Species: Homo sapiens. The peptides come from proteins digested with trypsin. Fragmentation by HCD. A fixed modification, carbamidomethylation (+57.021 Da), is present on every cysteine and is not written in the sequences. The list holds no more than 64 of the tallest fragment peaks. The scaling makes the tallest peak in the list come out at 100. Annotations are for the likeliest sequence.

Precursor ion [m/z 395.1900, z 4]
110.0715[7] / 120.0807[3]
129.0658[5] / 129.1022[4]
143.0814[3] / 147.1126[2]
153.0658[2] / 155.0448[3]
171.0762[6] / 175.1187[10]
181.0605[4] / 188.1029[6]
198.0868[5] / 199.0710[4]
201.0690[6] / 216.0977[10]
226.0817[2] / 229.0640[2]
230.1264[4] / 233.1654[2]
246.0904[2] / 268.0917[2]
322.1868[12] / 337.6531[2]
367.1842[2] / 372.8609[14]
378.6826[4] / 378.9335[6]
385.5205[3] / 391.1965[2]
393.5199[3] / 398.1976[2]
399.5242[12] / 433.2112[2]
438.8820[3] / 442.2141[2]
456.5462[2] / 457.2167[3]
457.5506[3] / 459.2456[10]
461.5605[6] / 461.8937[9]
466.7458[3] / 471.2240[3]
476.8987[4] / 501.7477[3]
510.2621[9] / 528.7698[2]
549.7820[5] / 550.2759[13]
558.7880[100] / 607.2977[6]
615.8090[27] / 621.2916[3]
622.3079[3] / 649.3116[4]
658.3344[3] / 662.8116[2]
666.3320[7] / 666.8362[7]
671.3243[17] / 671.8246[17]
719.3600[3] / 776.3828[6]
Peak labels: 175.12 -> y1, 322.19 -> y2, 459.25 -> y3, 230.13 -> y3^2, 622.31 -> y4, 719.36 -> y5, 776.38 -> y6, 466.75 -> y7^2, 510.26 -> y8^2, 558.79 -> y9^2, 372.86 -> y9^3, 615.81 -> y10^2, 666.33 -> y11^2, 246.09 -> b2, 501.75 -> y8-NH3^2, 549.78 -> y9-H2O^2, 550.28 -> y9-NH3^2, 607.30 -> y10-NH3^2, 229.06 -> b2-NH3, 188.10 -> internal NT-CO, 198.09 -> internal NT-H2O, 216.10 -> internal NT, 658.33 -> internal PSRGPY, 110.07 -> imm H, 120.08 -> imm F, 666.84 -> y11^2+i
Best hit: MNTNPSRGPYHFR isolated at M+1, good
Mods: none
Theoretical neutral mass: 1575.7365 Da
From protein: Large ribosomal subunit protein uL13 (RPL13A, P40429)
Organism: Homo sapiens
Neutral mass: 1576.731 Da (M+1 peak)
Order taken from the database: M1-N2